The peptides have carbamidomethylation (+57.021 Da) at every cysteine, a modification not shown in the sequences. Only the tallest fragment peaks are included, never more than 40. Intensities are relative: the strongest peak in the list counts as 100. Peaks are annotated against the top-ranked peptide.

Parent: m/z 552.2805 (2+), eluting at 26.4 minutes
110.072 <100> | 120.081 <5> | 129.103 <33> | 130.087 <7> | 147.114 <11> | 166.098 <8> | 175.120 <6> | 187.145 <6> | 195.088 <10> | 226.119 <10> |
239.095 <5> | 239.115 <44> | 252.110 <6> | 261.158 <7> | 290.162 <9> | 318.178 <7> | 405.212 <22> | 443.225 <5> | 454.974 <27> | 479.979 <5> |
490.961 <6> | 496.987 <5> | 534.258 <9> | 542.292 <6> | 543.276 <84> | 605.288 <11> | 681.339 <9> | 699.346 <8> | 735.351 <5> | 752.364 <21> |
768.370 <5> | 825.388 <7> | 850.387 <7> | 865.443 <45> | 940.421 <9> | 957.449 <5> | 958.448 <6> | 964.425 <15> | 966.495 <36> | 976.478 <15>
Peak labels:
ion	m/z
y1	147.114
y2	261.158
y3	318.178
y4	405.212
y5	534.258
y6	605.288
y7	752.364
y8	865.443
y9	966.495
b2	239.115
b6	699.346
b9	957.449
y1-H2O	129.103
y1-NH3	130.087
b6-H2O	681.339
b7-H2O	768.370
b8-H2O	825.388
b9-NH3	940.421
p-H2O²⁺	543.276
imm. H	110.072
imm. F	120.081
b9 M+1	958.448
Proposed peptides:
  HTLFAESGNK, confident, 99%
Elemental formula: C48H74N14O16 | Cleavages seen: 9 of 9 | Observed mass: 1102.546 Da | Order not fixed by the main ion series: none

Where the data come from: Organism(s): Homo sapiens. Acquired with HCD fragmentation.